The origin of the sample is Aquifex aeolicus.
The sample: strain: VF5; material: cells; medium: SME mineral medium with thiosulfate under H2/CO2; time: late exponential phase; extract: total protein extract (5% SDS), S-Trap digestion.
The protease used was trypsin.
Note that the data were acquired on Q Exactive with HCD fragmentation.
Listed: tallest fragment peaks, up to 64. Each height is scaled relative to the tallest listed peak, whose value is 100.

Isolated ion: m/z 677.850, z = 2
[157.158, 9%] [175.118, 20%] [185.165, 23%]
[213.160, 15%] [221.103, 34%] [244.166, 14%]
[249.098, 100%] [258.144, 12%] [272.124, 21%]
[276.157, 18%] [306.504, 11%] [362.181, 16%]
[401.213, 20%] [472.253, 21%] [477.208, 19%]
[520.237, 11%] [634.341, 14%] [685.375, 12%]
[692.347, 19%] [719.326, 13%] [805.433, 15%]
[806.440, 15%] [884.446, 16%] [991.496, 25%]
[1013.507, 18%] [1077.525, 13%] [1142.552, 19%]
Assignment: VIEEAQNVAPER
Match confidence: near certain
Also possible: n/a
Modified residues: none
Elemental formula: C57H95N17O21
Intensity explained: 30%
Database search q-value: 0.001
From protein: PLD phosphodiesterase domain-containing protein (aq_1852, O67704)
Species: Aquifex aeolicus
Neutral mass: 1353.685 Da
Peptide ends: one end was not made by the enzyme
Annotated peaks:
175.118 → y1
185.165 → a2
213.160 → b2
401.213 → y3
472.253 → y4
685.375 → y6
884.446 → y8
1013.507 → y9
1142.552 → y10